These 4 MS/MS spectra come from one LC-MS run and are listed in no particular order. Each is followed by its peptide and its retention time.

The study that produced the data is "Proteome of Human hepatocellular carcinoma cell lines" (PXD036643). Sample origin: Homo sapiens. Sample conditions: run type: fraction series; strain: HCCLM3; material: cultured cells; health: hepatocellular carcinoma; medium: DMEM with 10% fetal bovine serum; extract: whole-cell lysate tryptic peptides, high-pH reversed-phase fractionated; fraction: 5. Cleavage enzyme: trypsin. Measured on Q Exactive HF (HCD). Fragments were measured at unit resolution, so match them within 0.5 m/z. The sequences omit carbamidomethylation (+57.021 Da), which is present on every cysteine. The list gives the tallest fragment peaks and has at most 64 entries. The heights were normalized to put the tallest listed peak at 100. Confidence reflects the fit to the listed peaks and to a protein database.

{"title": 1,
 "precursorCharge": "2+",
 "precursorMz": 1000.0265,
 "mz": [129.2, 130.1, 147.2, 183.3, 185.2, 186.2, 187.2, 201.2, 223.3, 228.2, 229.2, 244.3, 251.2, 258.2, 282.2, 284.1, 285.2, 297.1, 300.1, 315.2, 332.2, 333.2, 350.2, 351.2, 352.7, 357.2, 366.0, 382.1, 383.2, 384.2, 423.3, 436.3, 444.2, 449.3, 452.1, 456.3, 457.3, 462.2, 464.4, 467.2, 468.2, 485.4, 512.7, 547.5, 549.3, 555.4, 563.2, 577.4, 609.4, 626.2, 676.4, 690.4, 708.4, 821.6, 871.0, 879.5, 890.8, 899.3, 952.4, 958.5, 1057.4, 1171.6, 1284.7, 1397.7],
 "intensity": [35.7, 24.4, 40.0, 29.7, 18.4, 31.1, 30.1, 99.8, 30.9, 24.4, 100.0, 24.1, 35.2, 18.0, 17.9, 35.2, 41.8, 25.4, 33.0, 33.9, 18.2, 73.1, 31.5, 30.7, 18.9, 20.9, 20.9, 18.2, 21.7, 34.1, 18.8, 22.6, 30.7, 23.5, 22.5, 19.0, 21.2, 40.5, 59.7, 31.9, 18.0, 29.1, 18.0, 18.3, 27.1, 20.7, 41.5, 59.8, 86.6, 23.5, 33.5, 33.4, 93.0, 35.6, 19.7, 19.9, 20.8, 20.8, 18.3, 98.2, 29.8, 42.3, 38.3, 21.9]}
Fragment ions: 147.2 = y1 +K | 333.2 = y3 +GE | 462.2 = y4 +E | 609.4 = y5 +F | 708.4 = y6 +V | 821.6 = y7 +I | 958.5 = y8 +H | 1057.4 = y9 +V | 1171.6 = y10 +N | 1284.7 = y11 +L | 1397.7 = y12 +L | 229.2 = b2 +VE | 300.1 = b3 +A | 129.2 = y1-H2O | 258.2 = y2-H2O | 282.2 = b3-H2O | 201.2 = a2
Candidates:
1. VEANSTLLNVHIVFEGEK (confidence 0.99)
Retention time: 63.8 min

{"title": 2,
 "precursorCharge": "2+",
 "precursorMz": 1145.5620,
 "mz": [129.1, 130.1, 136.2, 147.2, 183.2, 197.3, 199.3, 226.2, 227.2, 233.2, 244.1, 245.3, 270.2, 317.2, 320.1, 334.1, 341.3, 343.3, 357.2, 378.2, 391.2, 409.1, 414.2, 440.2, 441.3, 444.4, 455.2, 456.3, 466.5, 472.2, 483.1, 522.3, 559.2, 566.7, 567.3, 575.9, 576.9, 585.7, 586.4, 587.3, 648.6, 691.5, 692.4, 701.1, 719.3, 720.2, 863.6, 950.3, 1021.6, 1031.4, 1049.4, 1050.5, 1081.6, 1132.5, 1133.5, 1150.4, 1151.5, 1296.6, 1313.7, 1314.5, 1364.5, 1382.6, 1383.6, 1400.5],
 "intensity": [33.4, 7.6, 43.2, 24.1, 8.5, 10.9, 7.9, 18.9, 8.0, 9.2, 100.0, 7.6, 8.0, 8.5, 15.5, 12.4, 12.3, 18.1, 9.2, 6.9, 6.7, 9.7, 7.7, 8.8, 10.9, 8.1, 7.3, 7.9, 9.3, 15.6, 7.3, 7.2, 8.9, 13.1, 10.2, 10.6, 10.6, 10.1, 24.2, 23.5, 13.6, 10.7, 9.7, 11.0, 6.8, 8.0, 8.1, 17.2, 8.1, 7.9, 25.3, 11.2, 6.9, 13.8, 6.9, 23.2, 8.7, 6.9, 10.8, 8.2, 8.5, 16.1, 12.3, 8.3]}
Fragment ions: 147.2 = y1 +K | 244.1 = y2 +P | 343.3 = y3 +V | 456.3 = y4 +I | 1081.6 = y20^2+ | 357.2 = b3 +KLD | 472.2 = b4 +D | 559.2 = b5 +S | 719.3 = b6 +C | 863.6 = b8 +SG | 950.3 = b9 +S | 1049.4 = b10 +V | 1150.4 = b11 +T | 575.9 = b11^2+ | 1313.7 = b12 +Y | 1400.5 = b13 +S | 129.1 = y1-H2O | 226.2 = y2-H2O | 455.2 = b4-NH3 | 1031.4 = b10-H2O | 1132.5 = b11-H2O | 1296.6 = b12-NH3 | 1382.6 = b13-H2O | 701.1 = b6-H2O or b13^2+ | 136.2 = Y immonium | 1050.5 = b10 M+1 | 1151.5 = b11 M+1 | 1314.5 = b12 M+1 | 1383.6 = b13-H2O M+1
Candidates:
1. KLDDSCSGSVTYSYSALIVPK (confidence 0.99)
Retention time: 56.8 min

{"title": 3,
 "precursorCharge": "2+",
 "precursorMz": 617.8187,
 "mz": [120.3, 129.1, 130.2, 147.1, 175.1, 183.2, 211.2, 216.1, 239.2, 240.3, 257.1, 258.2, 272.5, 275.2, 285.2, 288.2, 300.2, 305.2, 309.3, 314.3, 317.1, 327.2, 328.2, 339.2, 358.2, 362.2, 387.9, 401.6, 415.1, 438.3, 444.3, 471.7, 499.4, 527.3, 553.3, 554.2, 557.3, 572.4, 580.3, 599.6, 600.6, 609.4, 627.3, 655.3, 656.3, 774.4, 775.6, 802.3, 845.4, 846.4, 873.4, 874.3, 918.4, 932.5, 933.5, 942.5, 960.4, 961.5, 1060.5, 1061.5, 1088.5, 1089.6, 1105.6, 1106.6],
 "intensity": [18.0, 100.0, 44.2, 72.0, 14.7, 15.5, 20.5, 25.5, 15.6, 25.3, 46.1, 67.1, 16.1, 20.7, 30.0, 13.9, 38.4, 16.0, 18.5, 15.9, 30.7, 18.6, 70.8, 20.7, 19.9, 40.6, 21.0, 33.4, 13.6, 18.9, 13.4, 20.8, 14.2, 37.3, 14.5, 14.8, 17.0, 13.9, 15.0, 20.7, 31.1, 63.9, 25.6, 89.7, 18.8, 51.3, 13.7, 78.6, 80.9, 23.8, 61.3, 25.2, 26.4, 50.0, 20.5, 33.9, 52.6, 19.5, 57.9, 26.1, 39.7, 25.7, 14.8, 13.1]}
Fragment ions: 147.1 = y1 +K | 275.2 = y2 +Q | 362.2 = y3 +S | 580.3 = y5 +FA | 918.4 = y8 +PLQ | 317.1 = b2 +CR | 527.3 = b4 +PL | 655.3 = b5 +Q | 328.2 = b5^2+ | 802.3 = b6 +F | 873.4 = b7 +A | 960.4 = b8 +S | 1088.5 = b9 +Q | 129.1 = y1-H2O | 257.1 = y2-H2O | 627.3 = a5 | 656.3 = b5 M+1 | 874.3 = b7 M+1 | 961.5 = b8 M+1 | 1089.6 = b9 M+1
Candidates:
1. CRPLQFASQK (confidence 0.99)
Retention time: 25.2 min

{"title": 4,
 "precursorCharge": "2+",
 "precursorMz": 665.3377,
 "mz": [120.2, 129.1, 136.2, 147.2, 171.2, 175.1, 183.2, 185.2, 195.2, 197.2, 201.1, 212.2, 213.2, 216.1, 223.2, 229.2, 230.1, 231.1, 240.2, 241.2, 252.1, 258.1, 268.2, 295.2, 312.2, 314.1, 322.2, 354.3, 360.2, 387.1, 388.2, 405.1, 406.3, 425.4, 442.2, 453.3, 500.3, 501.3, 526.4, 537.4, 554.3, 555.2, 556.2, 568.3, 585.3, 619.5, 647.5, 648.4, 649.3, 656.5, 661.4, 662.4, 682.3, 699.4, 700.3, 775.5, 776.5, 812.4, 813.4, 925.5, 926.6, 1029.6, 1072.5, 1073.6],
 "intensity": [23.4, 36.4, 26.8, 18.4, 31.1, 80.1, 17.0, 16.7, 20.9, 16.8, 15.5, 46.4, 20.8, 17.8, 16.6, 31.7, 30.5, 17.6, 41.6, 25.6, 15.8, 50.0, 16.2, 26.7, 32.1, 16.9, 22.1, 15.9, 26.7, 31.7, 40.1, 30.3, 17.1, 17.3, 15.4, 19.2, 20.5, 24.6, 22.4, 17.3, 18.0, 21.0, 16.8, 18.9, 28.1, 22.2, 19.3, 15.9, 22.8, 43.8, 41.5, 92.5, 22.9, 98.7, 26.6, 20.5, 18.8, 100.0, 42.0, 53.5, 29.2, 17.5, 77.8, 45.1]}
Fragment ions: 175.1 = y1 +R | 312.2 = y2 +H | 425.4 = y3 +L | 585.3 = y4 +C | 699.4 = y5 +N | 812.4 = y6 +L | 925.5 = y7 +L | 1072.5 = y8 +F | 258.1 = b2 +QE | 405.1 = b3 +F | 295.2 = y2-NH3 | 568.3 = y4-NH3 | 682.3 = y5-NH3 | 240.2 = b2-H2O | 387.1 = b3-H2O | 388.2 = b3-NH3 | 500.3 = b4-H2O | 501.3 = b4-NH3 | 656.5 = precursor-H2O^2+ | 120.2 = F immonium | 700.3 = y5 M+1 | 813.4 = y6 M+1 | 926.6 = y7 M+1 | 1073.6 = y8 M+1
Candidates:
1. QEFLLNCLHR (confidence 0.99)
Retention time: 50.1 min